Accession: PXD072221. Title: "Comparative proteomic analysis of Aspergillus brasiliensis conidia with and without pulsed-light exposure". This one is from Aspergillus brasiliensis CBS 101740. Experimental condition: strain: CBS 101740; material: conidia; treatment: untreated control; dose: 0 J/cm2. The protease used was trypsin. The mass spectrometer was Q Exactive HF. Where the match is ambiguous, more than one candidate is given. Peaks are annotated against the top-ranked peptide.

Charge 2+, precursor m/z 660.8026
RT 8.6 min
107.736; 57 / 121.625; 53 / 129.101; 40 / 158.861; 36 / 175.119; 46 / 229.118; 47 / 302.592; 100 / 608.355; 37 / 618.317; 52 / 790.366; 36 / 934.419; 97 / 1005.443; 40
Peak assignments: y9 (934.419), y5 (618.317), b2 (229.118), y1 (175.119), y10 (1005.443), y7 (790.366)
Likeliest peptide: IDSAGSGDSEVQR
Probability: 0.99
Modified residues: none; Elemental formula: C51H85N17O24; Cleavages seen: 6 of 12; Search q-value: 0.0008; Source protein: 26S proteasome regulatory subunit 8 homolog (ASPBRDRAFT_114682, A0A1L9UYZ9); Protein positions: 242-254; Order taken from the database: I1-D2, G5-S6, G7-D8, S9-Q12